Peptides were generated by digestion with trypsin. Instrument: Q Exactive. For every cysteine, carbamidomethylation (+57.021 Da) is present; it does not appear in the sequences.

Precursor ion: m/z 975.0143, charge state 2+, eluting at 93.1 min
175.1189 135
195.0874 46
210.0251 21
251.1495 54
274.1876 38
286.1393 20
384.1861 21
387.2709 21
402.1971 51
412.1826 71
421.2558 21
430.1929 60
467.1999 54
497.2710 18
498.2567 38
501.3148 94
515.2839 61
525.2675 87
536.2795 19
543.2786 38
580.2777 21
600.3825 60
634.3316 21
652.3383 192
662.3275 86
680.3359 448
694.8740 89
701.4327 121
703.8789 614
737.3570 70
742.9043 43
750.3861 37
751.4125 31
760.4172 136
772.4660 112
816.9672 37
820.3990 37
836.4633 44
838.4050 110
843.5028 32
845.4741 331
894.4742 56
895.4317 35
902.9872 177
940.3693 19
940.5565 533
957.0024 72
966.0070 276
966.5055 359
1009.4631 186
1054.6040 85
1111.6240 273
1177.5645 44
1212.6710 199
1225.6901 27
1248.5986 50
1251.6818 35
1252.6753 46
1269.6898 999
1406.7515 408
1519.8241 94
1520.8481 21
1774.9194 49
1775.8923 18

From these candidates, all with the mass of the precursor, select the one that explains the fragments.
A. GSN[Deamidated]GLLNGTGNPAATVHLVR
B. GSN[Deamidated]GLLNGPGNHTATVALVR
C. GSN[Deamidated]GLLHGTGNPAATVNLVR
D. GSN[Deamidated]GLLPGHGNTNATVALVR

Option C. The counts of b and y ions that match are 13 for A, 13 for B, 30 for C and 15 for D.

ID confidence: very high
Interpreted peaks: y1 (175.1189), internal-HG (195.0874), internal-LH (251.1495), y2 (274.1876), internal-N[Deamidated]GL (286.1393), y3 (387.2709), a5 (402.1971), b5-H2O (412.1826), internal-GLLH (421.2558), b5 (430.1929), y4 (501.3148), a6 (515.2839), b6-H2O (525.2675), b6 (543.2786), b13-H2O^2 (580.2777), y5 (600.3825), a7 (652.3383), b7-H2O (662.3275), b7 (680.3359), y14-H2O^2 (694.8740), y6 (701.4327), y14^2 (703.8789), b8 (737.3570), y15-H2O^2 (751.4125), y15^2 (760.4172), y7 (772.4660), y16^2 (816.9672), b9-H2O (820.3990), y17-H2O^2 (836.4633), b9 (838.4050), y8 (843.5028), y17^2 (845.4741), y18-NH3^2 (894.4742), b10 (895.4317), y18^2 (902.9872), y9 (940.5565), precursor-H2O^2 (966.0070), precursor-NH3^2 (966.5055), b11 (1009.4631), y10 (1054.6040), y11 (1111.6240), b13 (1177.5645), y12 (1212.6710), b14 (1248.5986), y13-H2O (1251.6818), y13-NH3 (1252.6753), y13 (1269.6898), y14 (1406.7515), y15 (1519.8241), b19 (1774.9194)